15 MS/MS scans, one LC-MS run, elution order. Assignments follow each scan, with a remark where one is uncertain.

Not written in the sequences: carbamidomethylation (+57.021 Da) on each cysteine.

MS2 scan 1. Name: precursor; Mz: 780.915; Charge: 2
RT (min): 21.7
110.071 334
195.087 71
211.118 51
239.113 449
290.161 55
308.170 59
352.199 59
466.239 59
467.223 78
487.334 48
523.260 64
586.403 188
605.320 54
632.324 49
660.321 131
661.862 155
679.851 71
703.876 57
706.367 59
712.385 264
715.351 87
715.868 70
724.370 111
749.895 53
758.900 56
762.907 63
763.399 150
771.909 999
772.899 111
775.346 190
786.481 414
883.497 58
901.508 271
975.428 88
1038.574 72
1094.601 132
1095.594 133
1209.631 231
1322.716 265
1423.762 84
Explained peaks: 487.334 (y4+), 586.403 (y5+ +V), 786.481 (y7+ +AE), 901.508 (y8+ +N(deam)), 1038.574 (y9+ +H), 1095.594 (y10+ +G), 1209.631 (y11+ +N), 605.320 (y11++), 1322.716 (y12+ +I), 661.862 (y12++), 1423.762 (y13+ +T), 712.385 (y13++), 239.113 (b2+ +HT), 352.199 (b3+ +I), 466.239 (b4+ +N), 523.260 (b5+ +G), 660.321 (b6+ +H), 775.346 (b7+ +N(deam)), 975.428 (b9+ +AE), 679.851 (b12++ +VRK), 883.497 (y8-H2O+), 703.876 (y13-NH3++), 706.367 (b13-H2O++), 211.118 (a2+), 632.324 (a6+), 771.909 (precursor-H2O++), 195.087 (internal-GH), 110.071 (Imm-H)
Matches:
#1 HTINGHN(deam)AEVRKAL 0.99
Modified residues: deamidation on N7
Cleavages seen: 10 of 13
Precursor neutral mass: 1559.815 Da
Stretches of unproven order: A8-E9, R11-K12, A13-L14

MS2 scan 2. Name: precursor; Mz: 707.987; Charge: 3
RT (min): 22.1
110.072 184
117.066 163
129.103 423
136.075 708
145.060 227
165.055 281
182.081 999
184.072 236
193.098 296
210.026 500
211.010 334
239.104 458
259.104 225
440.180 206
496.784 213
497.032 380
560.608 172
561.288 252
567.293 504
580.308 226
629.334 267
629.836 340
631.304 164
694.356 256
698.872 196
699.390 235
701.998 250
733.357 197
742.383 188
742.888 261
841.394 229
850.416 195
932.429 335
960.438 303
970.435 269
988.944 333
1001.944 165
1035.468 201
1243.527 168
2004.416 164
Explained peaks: 182.081 (y1+ +Y), 239.104 (y2+ +G), 440.180 (y5+ +SGG), 145.060 (b2+ +GS), 259.104 (b4+ +GG), 184.072 (b3-H2O+), 932.429 (b24-H2O++), 117.066 (a2+), 136.075 (Imm-Y)
Matches:
#1 GSGGGSGGRYGSGGGSKGGSISGGGY picked at isotope +2 0.60
Precursor neutral mass: 2120.939 Da (M+2 peak)

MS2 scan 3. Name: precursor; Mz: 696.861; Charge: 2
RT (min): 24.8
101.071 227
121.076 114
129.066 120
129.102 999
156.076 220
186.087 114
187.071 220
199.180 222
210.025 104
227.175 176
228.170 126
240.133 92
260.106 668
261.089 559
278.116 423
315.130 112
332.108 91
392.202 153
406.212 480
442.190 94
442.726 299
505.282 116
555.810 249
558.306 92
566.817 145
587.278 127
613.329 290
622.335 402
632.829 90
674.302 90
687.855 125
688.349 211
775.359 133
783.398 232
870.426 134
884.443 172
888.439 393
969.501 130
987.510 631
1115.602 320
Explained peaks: 278.116 (y2+ +QM), 406.212 (y3+ +K), 505.282 (y4+ +V), 632.829 (y12++), 129.066 (b2+ +GA), 186.087 (b3+ +G), 315.130 (b4+ +E), 587.278 (b7+ +SGK), 674.302 (b8+ +S), 775.359 (b9+ +T), 888.439 (b10+ +I), 987.510 (b11+ +V), 1115.602 (b12+ +K), 558.306 (b12++), 622.335 (b13++ +Q), 260.106 (y2-H2O+), 261.089 (y2-NH3+), 870.426 (b10-H2O+), 969.501 (b11-H2O+), 613.329 (b13-H2O++), 101.071 (a2+), 687.855 (precursor-H2O++), 688.349 (precursor-NH3++), 187.071 (internal-GE), 228.170 (internal-VK)
Matches:
#1 GAGESGKSTIVKQM 0.99
Modified residues: none
Cleavages seen: 10 of 13
Precursor neutral mass: 1391.707 Da
Stretches of unproven order: G1-A2, S5-K7

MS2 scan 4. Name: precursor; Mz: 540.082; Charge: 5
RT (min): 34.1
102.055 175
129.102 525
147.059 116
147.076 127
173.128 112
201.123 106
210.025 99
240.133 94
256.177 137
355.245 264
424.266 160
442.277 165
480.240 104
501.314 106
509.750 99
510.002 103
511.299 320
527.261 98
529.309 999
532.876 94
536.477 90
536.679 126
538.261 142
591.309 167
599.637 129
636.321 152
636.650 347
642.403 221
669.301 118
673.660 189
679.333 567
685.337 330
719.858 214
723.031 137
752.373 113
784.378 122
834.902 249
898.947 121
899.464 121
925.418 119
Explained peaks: 538.261 (y4+), 669.301 (y5+ +M), 925.418 (y7+ +QQ), 527.261 (y8++ +K), 591.309 (y9++ +K), 719.858 (y12++ +GAE), 480.240 (y12+++), 784.378 (y13++ +E), 834.902 (y14++ +T), 898.947 (y15++ +K), 599.637 (y15+++), 685.337 (y17+++ +EQ), 723.031 (y18+++ +I), 256.177 (b2+ +RV), 355.245 (b3+ +V), 442.277 (b4+ +S), 529.309 (b5+ +S), 424.266 (b4-H2O+), 511.299 (b5-H2O+), 501.314 (a5+), 536.477 (precursor-NH3^5), 173.128 (internal-SI-CO), 201.123 (internal-SI), 102.055 (Imm-E), 536.679 (precursor-NH3^5 13C)
Matches:
#1 RVVSSIEQKTEGAEKKQQMAREY picked at isotope +1 0.99
Modified residues: none
Cleavages seen: 14 of 22
Precursor neutral mass: 2695.374 Da (M+1 peak)
Stretches of unproven order: R1-V2, E7-Q8, G12-E14, A20-Y23

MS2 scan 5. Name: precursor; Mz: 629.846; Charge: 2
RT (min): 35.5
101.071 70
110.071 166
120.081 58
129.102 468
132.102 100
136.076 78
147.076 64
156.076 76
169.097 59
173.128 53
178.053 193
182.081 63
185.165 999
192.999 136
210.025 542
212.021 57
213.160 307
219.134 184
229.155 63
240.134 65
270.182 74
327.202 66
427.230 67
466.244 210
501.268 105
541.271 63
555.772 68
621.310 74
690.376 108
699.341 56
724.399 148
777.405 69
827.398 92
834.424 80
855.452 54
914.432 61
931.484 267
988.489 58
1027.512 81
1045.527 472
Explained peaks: 132.102 (y1+ +L), 219.134 (y2+ +S), 690.376 (y7+), 777.405 (y8+ +S), 834.424 (y9+ +G), 931.484 (y10+ +P), 466.244 (y10++), 1045.527 (y12+ +GG), 213.160 (b2+ +VI), 270.182 (b3+ +G), 327.202 (b4+ +G), 1027.512 (y12-H2O+), 185.165 (a2+), 427.230 (internal-PGSGK), 101.071 (Imm-Q)
Matches:
#1 VIGGPGSGKGTQSL picked at isotope +1 0.99
Modified residues: none
Cleavages seen: 8 of 13
Precursor neutral mass: 1257.677 Da (M+1 peak)
Stretches of unproven order: V1-I2, G8-Q12

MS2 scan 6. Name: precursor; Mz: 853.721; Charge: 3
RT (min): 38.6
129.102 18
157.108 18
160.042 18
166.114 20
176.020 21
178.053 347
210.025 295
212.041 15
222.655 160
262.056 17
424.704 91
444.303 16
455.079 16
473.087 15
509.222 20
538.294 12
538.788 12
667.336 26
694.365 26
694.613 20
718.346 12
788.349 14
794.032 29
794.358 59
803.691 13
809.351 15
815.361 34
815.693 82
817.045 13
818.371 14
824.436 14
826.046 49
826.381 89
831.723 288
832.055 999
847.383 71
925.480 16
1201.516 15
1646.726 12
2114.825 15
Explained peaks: 444.303 (y3+ +RRL), 222.655 (y3++), 424.704 (y6++ +ECD), 718.346 (b7+), 815.361 (b8-NH3+), 831.723 (precursor-CH4SO+++), 847.383 (precursor-NH3+++), 832.055 (precursor-CH4SO+++ 13C)
Matches:
#1 RTTSSANNPNLM(ox)YQDECDRRL picked at isotope +2 0.55
Precursor neutral mass: 2558.141 Da (M+2 peak)

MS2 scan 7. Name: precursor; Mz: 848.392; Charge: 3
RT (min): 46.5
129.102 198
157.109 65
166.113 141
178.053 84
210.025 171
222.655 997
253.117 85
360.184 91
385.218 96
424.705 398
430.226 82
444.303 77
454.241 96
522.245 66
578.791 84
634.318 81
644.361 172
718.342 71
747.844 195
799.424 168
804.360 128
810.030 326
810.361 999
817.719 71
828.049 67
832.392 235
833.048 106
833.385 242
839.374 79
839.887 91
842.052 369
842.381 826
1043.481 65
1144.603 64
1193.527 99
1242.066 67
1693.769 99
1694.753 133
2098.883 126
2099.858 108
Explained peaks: 444.303 (y3+ +RRL), 222.655 (y3++), 360.184 (y5++ +CD), 424.705 (y6++ +E), 718.342 (b7+), 832.392 (b8+ +N), 1043.481 (b10+ +PN), 522.245 (b10++), 578.791 (b11++ +L), 1693.769 (b15+), 842.052 (precursor-NH3+++), 842.381 (precursor-NH3+++ 13C)
Matches:
#1 RTTSSANNPNLMYQDECDRRL picked at isotope +2 0.90
Modified residues: only the fixed ones
Cleavages seen: 7 of 20
Precursor neutral mass: 2542.154 Da (M+2 peak)
Stretches of unproven order: R1-N7, P9-N10, M12-D15, C17-D18, R19-L21

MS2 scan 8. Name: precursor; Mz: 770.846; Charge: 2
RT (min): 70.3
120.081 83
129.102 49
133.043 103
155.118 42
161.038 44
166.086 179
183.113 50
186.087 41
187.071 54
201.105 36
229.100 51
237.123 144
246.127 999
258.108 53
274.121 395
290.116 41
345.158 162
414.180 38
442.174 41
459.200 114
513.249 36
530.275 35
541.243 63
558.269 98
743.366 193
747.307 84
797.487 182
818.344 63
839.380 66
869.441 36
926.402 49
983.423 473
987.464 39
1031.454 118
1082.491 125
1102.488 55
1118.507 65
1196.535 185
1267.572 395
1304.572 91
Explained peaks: 166.086 (y1+ +F), 237.123 (y2+ +A), 926.402 (y8+), 983.423 (y9+ +G), 1082.491 (y10+ +V), 1196.535 (y11+ +N), 1267.572 (y12+ +A), 274.121 (b2+ +CI), 345.158 (b3+ +A), 459.200 (b4+ +N), 558.269 (b5+ +V), 987.464 (b9+), 1118.507 (b10+ +M), 1304.572 (b12+ +GE), 442.174 (b4-NH3+), 541.243 (b5-NH3+), 133.043 (a1+), 246.127 (a2+), 530.275 (a5+), 186.087 (internal-AN), 187.071 (internal-GE), 258.108 (internal-GEA), 120.081 (Imm-F)
Matches:
#1 CIANVGSREMGEAF 0.99
Modified residues: only the fixed ones
Cleavages seen: 9 of 13
Precursor neutral mass: 1539.677 Da
Stretches of unproven order: C1-I2, S7-E9, G11-E12

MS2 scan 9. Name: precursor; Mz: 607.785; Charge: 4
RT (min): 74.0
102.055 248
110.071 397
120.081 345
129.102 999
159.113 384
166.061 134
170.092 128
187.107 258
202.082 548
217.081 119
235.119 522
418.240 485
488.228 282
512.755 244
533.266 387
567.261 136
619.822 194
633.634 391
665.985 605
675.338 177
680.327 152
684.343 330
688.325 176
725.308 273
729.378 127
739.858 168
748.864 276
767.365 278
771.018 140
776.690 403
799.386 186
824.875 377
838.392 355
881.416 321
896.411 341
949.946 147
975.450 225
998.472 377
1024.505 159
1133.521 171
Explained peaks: 725.308 (y5+), 838.392 (y6+ +I), 975.450 (y7+ +H), 488.228 (y7++), 1133.521 (y9+ +SA), 567.261 (y9++), 688.325 (y11++ +IE), 824.875 (y14++ +SAD), 881.416 (y15++ +L), 949.946 (y16++ +H), 633.634 (y16+++), 998.472 (y17++ +P), 665.985 (y17+++), 776.690 (y20+++ +SNM), 187.107 (b2+ +VS), 159.113 (a2+), 202.082 (internal-SN), 217.081 (internal-ES), 235.119 (internal-PH), 102.055 (Imm-E), 110.071 (Imm-H)
Matches:
#1 VSNMPHLSADIESAHIEREEY picked at isotope +1 0.95
Modified residues: none
Cleavages seen: 11 of 20
Precursor neutral mass: 2427.111 Da (M+1 peak)
Stretches of unproven order: N3-M4, S8-D10, I11-E12, S13-A14, E17-Y21

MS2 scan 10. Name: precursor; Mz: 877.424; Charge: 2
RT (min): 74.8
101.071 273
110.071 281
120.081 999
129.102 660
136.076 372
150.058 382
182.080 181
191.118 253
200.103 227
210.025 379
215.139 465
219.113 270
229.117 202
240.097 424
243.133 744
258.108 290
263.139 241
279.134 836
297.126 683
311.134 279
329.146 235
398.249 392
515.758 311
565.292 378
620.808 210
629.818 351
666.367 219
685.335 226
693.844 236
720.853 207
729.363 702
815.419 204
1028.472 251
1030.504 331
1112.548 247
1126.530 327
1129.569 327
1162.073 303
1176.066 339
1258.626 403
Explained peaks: 150.058 (y1+ +M), 297.126 (y2+ +F), 243.133 (b2+ +LE), 815.419 (b8+), 1030.504 (b10+ +TN), 515.758 (b10++), 1129.569 (b11+ +V), 565.292 (b11++), 1258.626 (b12+ +E), 629.818 (b12++), 693.844 (b13++ +Q), 729.363 (b14++ +A), 1112.548 (b11-NH3+), 620.808 (b12-H2O++), 685.335 (b13-NH3++), 720.853 (b14-NH3++), 215.139 (a2+), 191.118 (internal-AF-CO), 200.103 (internal-QA), 219.113 (internal-AF), 229.117 (internal-VE), 240.097 (internal-EQ-H2O), 258.108 (internal-EQ), 311.134 (internal-EQA-H2O), 329.146 (internal-EQA), 101.071 (Imm-Q), 120.081 (Imm-F)
Matches:
#1 LETSAKNATNVEQAFM 0.99
Modified residues: none
Cleavages seen: 8 of 15
Precursor neutral mass: 1752.833 Da
Stretches of unproven order: L1-E2, T3-A8, T9-N10

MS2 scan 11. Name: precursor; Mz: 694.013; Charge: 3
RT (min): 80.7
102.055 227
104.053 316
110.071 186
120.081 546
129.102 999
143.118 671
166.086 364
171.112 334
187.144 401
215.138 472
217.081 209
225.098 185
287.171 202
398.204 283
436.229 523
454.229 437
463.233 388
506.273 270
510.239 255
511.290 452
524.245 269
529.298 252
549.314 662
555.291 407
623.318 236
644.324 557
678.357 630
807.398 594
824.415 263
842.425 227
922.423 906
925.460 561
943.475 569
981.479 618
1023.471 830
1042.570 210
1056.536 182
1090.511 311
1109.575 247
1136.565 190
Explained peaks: 166.086 (y1+ +F), 436.229 (y3+ +NR), 549.314 (y4+ +I), 678.357 (y5+ +E), 807.398 (y6+ +E), 922.423 (y7+ +D), 1023.471 (y8+ +T), 1136.565 (y9+ +L), 171.112 (b2+ +GI), 529.298 (b5+ +EKT), 644.324 (b6+ +D), 842.425 (b8+ +PT), 943.475 (b9+ +T), 511.290 (b5-H2O+), 824.415 (b8-H2O+), 925.460 (b9-H2O+), 463.233 (b9-H2O++), 143.118 (a2+), 187.144 (internal-TL-CO), 215.138 (internal-TL), 217.081 (internal-TD), 102.055 (Imm-E), 120.081 (Imm-F)
Matches:
#1 GIEKTDPTTLTDEEINRF picked at isotope +1 0.99
Modified residues: none
Cleavages seen: 12 of 17
Precursor neutral mass: 2079.017 Da (M+1 peak)
Stretches of unproven order: G1-I2, E3-T5, P7-T8, N16-R17

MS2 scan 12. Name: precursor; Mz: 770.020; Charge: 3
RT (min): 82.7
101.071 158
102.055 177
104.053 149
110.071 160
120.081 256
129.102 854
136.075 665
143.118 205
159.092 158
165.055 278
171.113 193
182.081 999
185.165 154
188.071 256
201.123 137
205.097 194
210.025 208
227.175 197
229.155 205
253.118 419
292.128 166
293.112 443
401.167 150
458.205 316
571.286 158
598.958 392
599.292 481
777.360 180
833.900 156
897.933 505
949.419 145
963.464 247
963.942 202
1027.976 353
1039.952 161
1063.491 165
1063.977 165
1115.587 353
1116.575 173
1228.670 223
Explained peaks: 182.081 (y1+ +Y), 253.118 (y2+ +A), 777.360 (b13++), 833.900 (b14++ +L), 897.933 (b15++ +Q), 1027.976 (b17++ +ME), 1063.491 (b18++ +A), 101.071 (Imm-Q), 102.055 (Imm-E), 104.053 (Imm-M), 110.071 (Imm-H), 136.075 (Imm-Y)
Matches:
#1 TKDEDVQRDLEHSLQMEAY picked at isotope +1 0.90
Modified residues: none
Cleavages seen: 5 of 18
Precursor neutral mass: 2307.038 Da (M+1 peak)
Stretches of unproven order: T1-S13, M16-E17

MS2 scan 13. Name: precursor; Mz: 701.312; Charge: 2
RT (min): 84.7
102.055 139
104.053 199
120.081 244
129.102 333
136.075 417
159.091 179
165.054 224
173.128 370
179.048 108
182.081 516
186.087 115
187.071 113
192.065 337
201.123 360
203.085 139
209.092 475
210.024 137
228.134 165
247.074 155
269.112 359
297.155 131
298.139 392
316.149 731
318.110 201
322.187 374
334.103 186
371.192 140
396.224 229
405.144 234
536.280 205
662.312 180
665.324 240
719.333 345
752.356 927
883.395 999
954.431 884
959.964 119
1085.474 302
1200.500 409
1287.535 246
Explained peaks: 322.187 (y2+ +RF), 536.280 (y4+ +VD), 665.324 (y5+ +E), 752.356 (y6+ +S), 883.395 (y7+ +M), 954.431 (y8+ +A), 1085.474 (y9+ +M), 1200.500 (y10+ +D), 1287.535 (y11+ +S), 201.123 (b2+ +LS), 316.149 (b3+ +D), 298.139 (b3-H2O+), 173.128 (a2+), 203.085 (internal-MA), 247.074 (internal-DM), 318.110 (internal-DMA), 334.103 (internal-SDM), 405.144 (internal-SDMA), 102.055 (Imm-E), 104.053 (Imm-M), 120.081 (Imm-F)
Matches:
#1 LSDMAMSEVDRF picked at isotope +1 0.99
Modified residues: none
Cleavages seen: 9 of 11
Precursor neutral mass: 1400.609 Da (M+1 peak)
Stretches of unproven order: V9-D10, R11-F12

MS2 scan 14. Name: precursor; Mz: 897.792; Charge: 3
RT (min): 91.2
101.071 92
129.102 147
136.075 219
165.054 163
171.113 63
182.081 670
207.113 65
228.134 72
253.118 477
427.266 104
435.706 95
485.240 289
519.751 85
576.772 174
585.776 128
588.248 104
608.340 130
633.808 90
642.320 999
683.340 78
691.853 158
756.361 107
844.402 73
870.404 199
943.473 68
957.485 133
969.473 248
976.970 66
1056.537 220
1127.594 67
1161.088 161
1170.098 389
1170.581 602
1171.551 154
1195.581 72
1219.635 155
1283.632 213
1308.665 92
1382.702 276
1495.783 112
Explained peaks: 182.081 (y1+ +Y), 253.118 (y2+ +A), 608.340 (y5+ +KQV), 1195.581 (y10+), 1308.665 (y11+ +I), 756.361 (b6+), 870.404 (b7+ +N), 435.706 (b7++), 969.473 (b8+ +V), 485.240 (b8++), 585.776 (b10++ +SN), 1283.632 (b11+ +L), 642.320 (b11++), 1382.702 (b12+ +V), 691.853 (b12++), 1495.783 (b13+ +I), 1170.098 (b20++), 1219.635 (b21++ +V), 519.751 (b9-H2O++), 576.772 (b10-H2O++), 633.808 (b11-NH3++), 683.340 (b12-NH3++), 976.970 (b17-NH3++), 1161.088 (b20-H2O++), 171.113 (internal-VA), 228.134 (internal-NL), 427.266 (internal-KQVA), 101.071 (Imm-Q), 136.075 (Imm-Y)
Matches:
#1 RVENQENVSNLVIEDTELKQVAY picked at isotope +1 0.99
Modified residues: none
Cleavages seen: 11 of 22
Precursor neutral mass: 2690.354 Da (M+1 peak)
Stretches of unproven order: R1-E6, S9-N10, E14-L18, K19-Q20

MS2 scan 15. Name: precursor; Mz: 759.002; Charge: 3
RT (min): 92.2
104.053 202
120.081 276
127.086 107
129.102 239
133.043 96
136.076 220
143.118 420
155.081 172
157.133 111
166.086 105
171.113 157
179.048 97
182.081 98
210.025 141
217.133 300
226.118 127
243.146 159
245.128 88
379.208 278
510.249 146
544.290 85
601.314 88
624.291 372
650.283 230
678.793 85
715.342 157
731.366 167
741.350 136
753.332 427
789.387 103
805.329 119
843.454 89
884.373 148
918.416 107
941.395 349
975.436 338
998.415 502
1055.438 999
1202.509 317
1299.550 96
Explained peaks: 166.086 (y1+ +F), 379.208 (y3+ +GR), 510.249 (y4+ +M), 624.291 (y5+ +N), 753.332 (y6+ +E), 884.373 (y7+ +M), 941.395 (y8+ +G), 998.415 (y9+ +G), 1055.438 (y10+ +G), 1202.509 (y11+ +F), 1299.550 (y12+ +P), 650.283 (y12++), 678.793 (y13++ +G), 171.113 (b2+ +GI), 544.290 (b5+ +NKM), 601.314 (b6+ +G), 918.416 (b9+ +GME), 975.436 (b10+ +G), 143.118 (a2+), 127.086 (internal-GP-CO), 155.081 (internal-GP), 217.133 (internal-PF-CO), 243.146 (internal-NK), 245.128 (internal-PF), 104.053 (Imm-M), 120.081 (Imm-F)
Matches:
#1 GINKMGGMEGPFGGGMENMGRF picked at isotope +1 0.99
Modified residues: none
Cleavages seen: 15 of 21
Precursor neutral mass: 2273.984 Da (M+1 peak)
Stretches of unproven order: G1-I2, N3-M5, G7-E9, G20-R21

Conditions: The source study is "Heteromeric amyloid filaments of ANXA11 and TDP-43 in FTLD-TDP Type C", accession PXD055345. Species: Homo sapiens. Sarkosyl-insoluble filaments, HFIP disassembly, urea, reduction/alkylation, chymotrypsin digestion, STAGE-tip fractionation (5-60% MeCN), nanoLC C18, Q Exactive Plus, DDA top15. Conditions of this sample: material: prefrontal cortex, sarkosyl-insoluble filament extract; clinical group: FTLD-TDP type C; extract: sarkosyl-insoluble, chymotrypsin digest; fraction: 2. The digestion used chymotrypsin. Peptides were fragmented with HCD and the spectra were recorded on Q Exactive Plus.